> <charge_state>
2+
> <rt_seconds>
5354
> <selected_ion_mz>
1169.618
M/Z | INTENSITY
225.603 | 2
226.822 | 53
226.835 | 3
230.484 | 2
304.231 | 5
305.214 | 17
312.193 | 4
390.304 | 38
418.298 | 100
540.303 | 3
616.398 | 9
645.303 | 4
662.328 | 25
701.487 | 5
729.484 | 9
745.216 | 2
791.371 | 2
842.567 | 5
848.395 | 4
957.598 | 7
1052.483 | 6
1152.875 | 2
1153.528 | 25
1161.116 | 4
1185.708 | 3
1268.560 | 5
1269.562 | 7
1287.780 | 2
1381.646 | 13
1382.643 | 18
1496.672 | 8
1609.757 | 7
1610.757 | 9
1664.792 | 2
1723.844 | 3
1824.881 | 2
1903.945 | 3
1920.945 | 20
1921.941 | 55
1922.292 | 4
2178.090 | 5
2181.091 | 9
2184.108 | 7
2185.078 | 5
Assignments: y6 at 662.328, y7 at 791.371, y8 at 848.395, y10 at 1052.483, y11 at 1153.528, y12 at 1268.560, y13 at 1381.646, y14 at 1496.672, y15 at 1609.757, y18 at 1920.945, b1 at 418.298, b3 at 616.398, b4 at 729.484, b5 at 842.567, b6 at 957.598, b8 at 1185.708, y6-NH3 at 645.303, a1 at 390.304, a4 at 701.487, prec-NH3++ at 1161.116, internal PTI at 312.193, internal PTIID at 540.303, whole tag at 305.214, y12 M+1 at 1269.562, y13 M+1 at 1382.643, y15 M+1 at 1610.757
Peptide: [+304.2071]-LPTIIDIDTGFGEPMSATR 0.99
Mods: a TMTpro tag on the N-terminus; Calculated monoisotopic mass: 2337.2211 Da; Matched intensity: 68%; From protein: Methylisocitrate lyase (Bd2502, Q6MKA5); Protein positions: 84-102; Species: Bdellovibrio bacteriovorus; Observed mass: 2337.221 Da

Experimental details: Derived from Bdellovibrio bacteriovorus HD100. Conditions of this sample: strain: HD100 and K-12 MG1655; material: cell pellet; genotype: wild type; medium: Ca/HEPES buffer. Proteins were cut into peptides with trypsin. Instrument | Orbitrap Fusion Lumos.